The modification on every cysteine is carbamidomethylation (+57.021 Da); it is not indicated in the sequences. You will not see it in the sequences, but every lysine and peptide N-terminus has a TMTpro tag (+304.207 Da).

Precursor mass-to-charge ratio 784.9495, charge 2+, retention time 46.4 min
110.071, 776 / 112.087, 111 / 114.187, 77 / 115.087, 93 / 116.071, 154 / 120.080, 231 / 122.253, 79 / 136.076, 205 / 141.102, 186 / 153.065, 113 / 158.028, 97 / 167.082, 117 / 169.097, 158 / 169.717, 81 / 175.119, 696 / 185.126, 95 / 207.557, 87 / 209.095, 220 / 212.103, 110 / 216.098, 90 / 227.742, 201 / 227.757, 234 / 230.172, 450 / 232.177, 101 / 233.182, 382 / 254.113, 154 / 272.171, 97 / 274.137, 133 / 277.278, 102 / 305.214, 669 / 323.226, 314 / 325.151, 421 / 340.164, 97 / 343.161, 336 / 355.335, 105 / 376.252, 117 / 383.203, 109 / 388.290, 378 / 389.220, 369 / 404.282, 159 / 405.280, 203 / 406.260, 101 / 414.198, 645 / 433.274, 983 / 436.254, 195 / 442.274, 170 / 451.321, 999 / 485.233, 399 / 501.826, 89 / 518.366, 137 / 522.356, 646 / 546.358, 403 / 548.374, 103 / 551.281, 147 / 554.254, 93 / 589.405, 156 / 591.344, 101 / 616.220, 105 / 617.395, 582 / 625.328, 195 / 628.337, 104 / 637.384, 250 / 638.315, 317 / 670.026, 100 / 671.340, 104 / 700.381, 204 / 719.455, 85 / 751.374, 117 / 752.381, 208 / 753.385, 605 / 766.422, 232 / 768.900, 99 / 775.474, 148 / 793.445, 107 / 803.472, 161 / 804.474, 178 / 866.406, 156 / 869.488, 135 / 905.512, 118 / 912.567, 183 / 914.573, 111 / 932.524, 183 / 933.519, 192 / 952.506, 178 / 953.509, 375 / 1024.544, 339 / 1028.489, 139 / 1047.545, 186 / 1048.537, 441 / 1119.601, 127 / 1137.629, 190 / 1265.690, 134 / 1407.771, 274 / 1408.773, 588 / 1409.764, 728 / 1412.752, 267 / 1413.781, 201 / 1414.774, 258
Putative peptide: QLAWEDAK
Est. probability: 0.99
Theoretical neutral mass: 1567.8855 Da; Precursor error: -0.7 ppm; Bonds covered: 7 of 7; From protein: La-related protein 1B (LARP1B, Q659C4); Residues: 759-766; Precursor neutral mass: 1567.884 Da; Order not shown by the fragments: none
Matched peaks:
m/z 451.321: y1+
m/z 433.274: b1+
m/z 305.214: tag ion
m/z 522.356: y2+
m/z 617.395: b3+
m/z 546.358: b2+
m/z 637.384: y3+
m/z 766.422: y4+
m/z 405.280: a1+
m/z 1047.545: b6+
m/z 932.524: b5+
m/z 952.506: y5+
m/z 803.472: b4+
m/z 589.405: a3+
m/z 775.474: a4+
m/z 518.366: a2+
m/z 1119.601: y7-NH3+

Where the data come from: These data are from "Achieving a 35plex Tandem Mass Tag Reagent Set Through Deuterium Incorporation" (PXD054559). Species: Homo sapiens. Experimental condition: material: cells. The sample was digested using trypsin. The data were collected using HCD fragmentation.